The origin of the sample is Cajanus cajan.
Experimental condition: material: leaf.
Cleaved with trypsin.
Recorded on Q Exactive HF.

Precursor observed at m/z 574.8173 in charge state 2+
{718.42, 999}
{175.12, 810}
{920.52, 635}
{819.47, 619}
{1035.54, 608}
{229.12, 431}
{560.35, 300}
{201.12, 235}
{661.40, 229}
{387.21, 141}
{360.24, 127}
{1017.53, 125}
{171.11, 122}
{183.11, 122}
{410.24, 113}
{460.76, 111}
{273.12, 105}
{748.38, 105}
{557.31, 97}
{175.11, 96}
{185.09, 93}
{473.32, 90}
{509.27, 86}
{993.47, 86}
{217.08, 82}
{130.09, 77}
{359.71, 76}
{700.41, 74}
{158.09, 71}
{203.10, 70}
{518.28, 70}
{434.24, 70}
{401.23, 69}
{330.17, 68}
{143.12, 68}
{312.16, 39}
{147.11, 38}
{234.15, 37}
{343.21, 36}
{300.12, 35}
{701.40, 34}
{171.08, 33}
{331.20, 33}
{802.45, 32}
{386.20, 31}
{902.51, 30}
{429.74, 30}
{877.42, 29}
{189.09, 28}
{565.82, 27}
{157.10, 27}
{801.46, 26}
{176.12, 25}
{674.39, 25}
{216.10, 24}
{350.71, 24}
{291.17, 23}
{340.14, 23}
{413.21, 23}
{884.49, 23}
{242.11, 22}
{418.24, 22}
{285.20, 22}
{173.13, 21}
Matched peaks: 175.12 -> y1 | 360.24 -> y3 | 473.32 -> y4 | 560.35 -> y5 | 661.40 -> y6 | 331.20 -> y6(2+) | 718.42 -> y7 | 359.71 -> y7(2+) | 819.47 -> y8 | 410.24 -> y8(2+) | 920.52 -> y9 | 460.76 -> y9(2+) | 1035.54 -> y10 | 518.28 -> y10(2+) | 229.12 -> b2 | 330.17 -> b3 | 158.09 -> y1-NH3 | 343.21 -> y3-NH3 | 700.41 -> y7-H2O | 701.40 -> y7-NH3 | 350.71 -> y7-H2O(2+) | 801.46 -> y8-H2O | 802.45 -> y8-NH3 | 401.23 -> y8-H2O(2+) | 902.51 -> y9-H2O | 1017.53 -> y10-H2O | 509.27 -> y10-H2O(2+) | 312.16 -> b3-H2O | 413.21 -> b4-H2O | 201.12 -> a2 | 565.82 -> p-H2O(2+) | 143.12 -> int. IG-CO | 171.08 -> int. TS-H2O | 171.11 -> int. IG | 175.11 -> int. TT-CO | 185.09 -> int. TT-H2O | 189.09 -> int. TS | 203.10 -> int. TT | 217.08 -> int. DT
First choice: IDTTGTSIGKR
Match probability: 99%
Monoisotopic mass: 1147.6197 Da
Mass error: +0.3 ppm
Bond coverage: 9 of 10
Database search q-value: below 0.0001
Protein: glycine--tRNA ligase (KK1_019705, A0A151TDH7)
Position in protein: 638-648
Taxon: Cajanus cajan
Precursor neutral mass: 1147.620 Da
Order taken from the database: G9-K10